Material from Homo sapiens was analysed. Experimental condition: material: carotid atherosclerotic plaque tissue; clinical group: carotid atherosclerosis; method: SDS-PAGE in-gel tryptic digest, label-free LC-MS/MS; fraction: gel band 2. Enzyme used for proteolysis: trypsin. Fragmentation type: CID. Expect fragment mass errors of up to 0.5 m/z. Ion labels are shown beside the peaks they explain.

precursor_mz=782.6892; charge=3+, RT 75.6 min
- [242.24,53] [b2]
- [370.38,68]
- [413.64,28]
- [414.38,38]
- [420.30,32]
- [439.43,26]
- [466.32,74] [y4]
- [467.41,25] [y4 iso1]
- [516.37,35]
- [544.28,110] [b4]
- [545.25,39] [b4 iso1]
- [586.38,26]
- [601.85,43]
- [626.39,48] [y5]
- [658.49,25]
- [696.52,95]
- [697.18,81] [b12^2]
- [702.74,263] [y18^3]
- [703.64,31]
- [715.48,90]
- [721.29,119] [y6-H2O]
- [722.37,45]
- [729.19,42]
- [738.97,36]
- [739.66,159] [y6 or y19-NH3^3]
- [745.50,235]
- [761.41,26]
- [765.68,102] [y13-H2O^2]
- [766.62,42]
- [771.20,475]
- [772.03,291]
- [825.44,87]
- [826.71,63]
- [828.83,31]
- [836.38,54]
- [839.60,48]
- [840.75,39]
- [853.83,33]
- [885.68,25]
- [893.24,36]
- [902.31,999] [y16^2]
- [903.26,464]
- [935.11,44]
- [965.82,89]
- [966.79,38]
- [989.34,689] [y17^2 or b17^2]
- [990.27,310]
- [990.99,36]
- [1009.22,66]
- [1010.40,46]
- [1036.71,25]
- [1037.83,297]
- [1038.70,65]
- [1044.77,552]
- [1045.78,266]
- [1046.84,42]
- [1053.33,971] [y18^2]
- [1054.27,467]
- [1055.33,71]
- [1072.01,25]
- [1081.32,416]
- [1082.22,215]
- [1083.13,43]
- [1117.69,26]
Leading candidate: IQQC(pam)PGTETAEYQSLC(cam)PHGR (tentative, 40%)